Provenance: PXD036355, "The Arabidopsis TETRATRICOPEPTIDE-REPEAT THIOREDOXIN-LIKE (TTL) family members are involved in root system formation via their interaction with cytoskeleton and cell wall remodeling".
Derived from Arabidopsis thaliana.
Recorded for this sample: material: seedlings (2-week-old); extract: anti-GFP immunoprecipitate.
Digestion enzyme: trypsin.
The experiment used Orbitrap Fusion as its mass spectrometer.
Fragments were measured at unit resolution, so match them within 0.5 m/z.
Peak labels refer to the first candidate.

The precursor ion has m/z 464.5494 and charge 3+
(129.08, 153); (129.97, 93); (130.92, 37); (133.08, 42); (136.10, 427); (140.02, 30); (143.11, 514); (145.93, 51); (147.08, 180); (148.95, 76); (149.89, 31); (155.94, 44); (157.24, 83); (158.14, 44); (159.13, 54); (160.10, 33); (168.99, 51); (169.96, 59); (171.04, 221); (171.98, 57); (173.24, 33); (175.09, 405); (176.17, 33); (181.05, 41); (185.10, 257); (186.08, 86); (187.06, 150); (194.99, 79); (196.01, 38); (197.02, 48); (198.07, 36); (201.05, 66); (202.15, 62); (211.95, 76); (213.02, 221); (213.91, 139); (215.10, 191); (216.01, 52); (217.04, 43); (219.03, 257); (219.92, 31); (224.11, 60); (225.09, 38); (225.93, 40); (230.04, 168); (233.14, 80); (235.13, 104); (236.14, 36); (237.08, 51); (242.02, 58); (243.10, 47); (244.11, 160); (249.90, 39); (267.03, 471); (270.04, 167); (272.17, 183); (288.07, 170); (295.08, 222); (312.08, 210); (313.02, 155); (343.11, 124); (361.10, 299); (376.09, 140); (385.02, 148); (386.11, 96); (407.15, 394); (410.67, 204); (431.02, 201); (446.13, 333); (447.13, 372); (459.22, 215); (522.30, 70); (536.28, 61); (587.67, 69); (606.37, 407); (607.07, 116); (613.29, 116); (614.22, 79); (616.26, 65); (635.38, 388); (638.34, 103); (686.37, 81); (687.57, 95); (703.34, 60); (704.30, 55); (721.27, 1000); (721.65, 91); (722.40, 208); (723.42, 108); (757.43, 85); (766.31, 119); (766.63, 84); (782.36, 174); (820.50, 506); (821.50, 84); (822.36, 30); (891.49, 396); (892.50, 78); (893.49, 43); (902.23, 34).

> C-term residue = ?
Arginine (R)

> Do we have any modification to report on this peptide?
No modifications to list.

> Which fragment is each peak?
721.27 y5, 820.50 y6, 606.37 y4, 175.09 y1, 891.49 y7, 446.13 y7^2, 295.08 y2-NH3, 213.02 b2-NH3, 459.22 y3, 312.08 y2, 410.67 y6^2, 230.04 b2, 270.04 b3-NH3, 821.50 y6 iso1, 892.50 y7 iso1, 703.34 y5-H2O

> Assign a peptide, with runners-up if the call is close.
DNGDVAVDFFHR
Confidence: 0.99

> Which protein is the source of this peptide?
Beta-glucosidase 23 (BGLU23, Q9SR37), residues 83 to 94; number of other genes with the same peptide: 2.

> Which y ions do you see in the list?
y1, y2, y3, y4, y5, y6 and y7.